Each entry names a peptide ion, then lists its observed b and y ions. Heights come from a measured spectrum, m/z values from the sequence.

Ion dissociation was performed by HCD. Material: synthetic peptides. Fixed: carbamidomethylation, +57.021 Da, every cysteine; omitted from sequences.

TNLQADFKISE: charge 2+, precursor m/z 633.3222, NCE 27
148.060	39	y(1)
216.098	100	b(2)
235.092	35	y(2)
329.182	42	b(3)
457.241	18	b(4)
476.271	11	y(4)
525.777	14	y(9)(2+)
559.796	7	b(10)(2+)
623.340	17	y(5)
738.367	31	y(6)
790.373	11	b(7)
809.404	72	y(7)
918.468	10	b(8)
937.463	42	y(8)
1031.552	20	b(9)
1050.547	43	y(9)

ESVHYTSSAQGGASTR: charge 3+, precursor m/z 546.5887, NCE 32
175.119	5	y(1)
274.643	1	y(6)(2+)
276.167	4	y(2)
338.672	3	y(7)(2+)
363.199	16	y(3)
434.236	9	y(4)
446.196	1	b(8)(2+)
453.209	8	b(4)
491.257	24	y(5)
548.279	100	y(6)
574.254	1	b(11)(2+)
616.273	8	b(5)
676.337	24	y(7)
717.320	6	b(6)
747.374	3	y(8)
804.352	4	b(7)
891.384	8	b(8)
962.421	6	b(9)

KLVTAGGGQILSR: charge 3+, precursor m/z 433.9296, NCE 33
175.119	74	y(1)
188.121	3	y(3)(2+)
242.186	5	b(2)
244.663	3	y(4)(2+)
262.151	49	y(2)
285.684	7	b(6)(2+)
314.195	5	b(7)(2+)
341.255	10	b(3)
342.706	3	b(8)(2+)
375.235	100	y(3)
394.225	2	y(8)(2+)
429.743	2	y(9)(2+)
442.302	9	b(4)
488.319	64	y(4)
513.340	10	b(5)
570.361	11	b(6)
616.378	7	y(5)
627.382	12	b(7)
684.404	10	b(8)
730.421	3	y(7)
787.442	5	y(8)
812.462	21	b(9)

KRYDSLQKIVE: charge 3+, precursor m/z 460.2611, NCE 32
148.060	100	y(1)
247.129	37	y(2)
282.150	16	b(4)(2+)
285.203	4	b(2)
325.666	6	b(5)(2+)
382.208	14	b(6)(2+)
446.238	14	b(7)(2+)
448.267	4	b(3)
488.308	24	y(4)
510.285	39	b(8)(2+)
563.294	37	b(4)
566.827	53	b(9)(2+)
616.366	29	y(5)
650.326	29	b(5)
763.410	37	b(6)
891.468	73	b(7)
1019.563	12	b(8)

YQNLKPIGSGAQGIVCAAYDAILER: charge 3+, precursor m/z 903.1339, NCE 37
175.119	43	y(1)
292.129	59	b(2)
304.162	13	y(2)
406.172	41	b(3)
417.246	20	y(3)
429.248	2	b(7)(2+)
519.256	25	b(4)
529.785	4	b(10)(2+)
530.330	11	y(4)
565.304	5	b(11)(2+)
591.285	2	y(10)(2+)
601.367	100	y(5)
629.333	6	b(12)(2+)
640.819	2	y(11)(2+)
647.351	8	b(5)
657.844	24	b(13)(2+)
716.394	33	y(6)
744.404	1	b(6)
857.488	9	b(7)
879.457	54	y(7)
914.509	4	b(8)
950.494	68	y(8)
1001.541	4	b(9)
1021.531	58	y(9)
1058.563	5	b(10)
1129.600	13	b(11)
1181.562	91	y(10)
1257.659	3	b(12)
1280.630	66	y(11)
1314.680	11	b(13)
1393.714	6	y(12)
1427.764	3	b(14)
1450.736	12	y(13)
1578.794	2	y(14)

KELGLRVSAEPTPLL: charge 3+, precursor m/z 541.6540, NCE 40
132.102	45	y(1)
245.186	18	y(2)
258.145	7	b(2)
342.239	29	y(3)
349.221	1	b(6)(2+)
371.229	7	b(3)
398.756	1	b(7)(2+)
428.250	2	b(4)
442.272	5	b(8)(2+)
477.790	16	b(9)(2+)
541.334	5	b(5)
542.311	100	b(10)(2+)
590.838	45	b(11)(2+)
641.362	33	b(12)(2+)
689.888	2	b(13)(2+)
697.436	7	b(6)
796.504	2	b(7)
954.573	9	b(9)
1083.616	58	b(10)
1180.668	2	b(11)
1281.716	4	b(12)

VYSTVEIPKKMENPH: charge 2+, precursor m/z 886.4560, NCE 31
156.077	31	y(1)
253.130	49	y(2)
263.139	24	b(2)
350.171	9	b(3)
367.172	6	y(3)
451.219	8	b(4)
490.753	7	y(8)(2+)
496.215	5	y(4)
547.295	5	y(9)(2+)
550.287	8	b(5)
611.816	2	y(10)(2+)
627.255	9	y(5)
679.330	11	b(6)
703.373	2	b(12)(2+)
711.874	9	y(12)(2+)
755.390	31	y(13)(2+)
760.395	2	b(13)(2+)
792.414	2	b(7)
808.921	2	b(14)(2+)
836.922	12	y(14)(2+)
883.445	5	y(7)
980.498	100	y(8)
1093.582	19	y(9)
1145.656	2	b(10)
1222.625	22	y(10)
1321.693	9	y(11)
1405.740	3	b(12)
1422.741	3	y(12)
1509.773	8	y(13)
1519.782	11	b(13)

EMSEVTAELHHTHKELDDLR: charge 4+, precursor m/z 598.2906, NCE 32
175.119	10	y(1)
261.090	5	b(2)
288.203	100	y(2)
403.230	4	y(3)
444.743	6	y(7)(2+)
505.267	5	y(12)(3+)
513.272	4	y(8)(2+)
518.257	4	y(4)
548.281	4	y(13)(3+)
563.796	6	y(9)(2+)
571.960	18	y(14)(3+)
605.643	66	y(15)(3+)
632.326	19	y(10)(2+)
638.666	36	y(16)(3+)
681.680	4	y(17)(3+)
700.855	20	y(11)(2+)
710.691	26	y(18)(3+)
757.397	20	y(12)(2+)
760.384	22	y(6)
821.918	17	y(13)(2+)
857.437	42	y(14)(2+)
888.479	9	y(7)
907.961	38	y(15)(2+)
957.495	15	y(16)(2+)
1025.537	5	y(8)